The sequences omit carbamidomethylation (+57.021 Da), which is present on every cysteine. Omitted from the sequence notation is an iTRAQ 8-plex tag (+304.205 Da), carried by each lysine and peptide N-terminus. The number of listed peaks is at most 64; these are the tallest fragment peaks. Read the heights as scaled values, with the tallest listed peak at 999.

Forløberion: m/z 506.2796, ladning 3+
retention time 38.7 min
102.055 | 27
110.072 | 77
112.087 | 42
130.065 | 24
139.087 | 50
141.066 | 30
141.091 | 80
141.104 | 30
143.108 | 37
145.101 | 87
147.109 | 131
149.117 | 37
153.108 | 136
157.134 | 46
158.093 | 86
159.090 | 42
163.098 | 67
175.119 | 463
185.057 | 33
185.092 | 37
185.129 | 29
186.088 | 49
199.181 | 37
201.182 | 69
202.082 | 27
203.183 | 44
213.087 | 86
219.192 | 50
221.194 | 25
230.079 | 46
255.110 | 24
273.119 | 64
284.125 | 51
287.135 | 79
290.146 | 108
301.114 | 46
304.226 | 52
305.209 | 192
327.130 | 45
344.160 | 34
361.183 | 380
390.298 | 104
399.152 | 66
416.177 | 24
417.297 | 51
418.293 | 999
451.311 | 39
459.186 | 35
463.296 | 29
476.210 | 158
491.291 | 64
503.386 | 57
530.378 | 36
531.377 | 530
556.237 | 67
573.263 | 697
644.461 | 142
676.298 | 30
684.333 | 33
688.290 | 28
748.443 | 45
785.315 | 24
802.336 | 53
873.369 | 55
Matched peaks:
m/z 175.119: y1 +R
m/z 290.146: y2 +D
m/z 361.183: y3 +A
m/z 476.210: y4 +D
m/z 573.263: y5 +P
m/z 287.135: y5^2+
m/z 688.290: y6 +D
m/z 802.336: y7 +N
m/z 873.369: y8 +A
m/z 418.293: b1 +I
m/z 531.377: b2 +I
m/z 644.461: b3 +L
m/z 158.093: y1-17
m/z 273.119: y2-17
m/z 344.160: y3-17
m/z 459.186: y4-17
m/z 556.237: y5-17
m/z 390.298: a1
m/z 503.386: a2
m/z 157.134: internal LA-28
m/z 185.092: internal DP-28
m/z 185.129: internal LA
m/z 186.088: internal AN
m/z 202.082: internal ND-28
m/z 213.087: internal DP
m/z 230.079: internal ND
m/z 284.125: internal PDA
m/z 301.114: internal AND
m/z 327.130: internal NDP
m/z 399.152: internal DPDA
m/z 112.087: immonium R-17
Best match: IILANDPDADR [firm, 99%]
Modified residues: only the fixed ones
Monoisotopic mass: 1515.8200 Da
Mass error: -2.0 ppm
Backbone bonds with an ion: 10 of 10
Protein's organism: Capra hircus
Observed mass: 1515.817 Da

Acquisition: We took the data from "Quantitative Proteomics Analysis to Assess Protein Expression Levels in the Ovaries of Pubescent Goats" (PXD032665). The sample originates from Capra hircus. Recorded for this sample: strain: Anhui white goat; material: ovary; itraq mix: prepubertal and pubertal ovaries. enzyme=trypsin. The measurements were made on Q Exactive HF.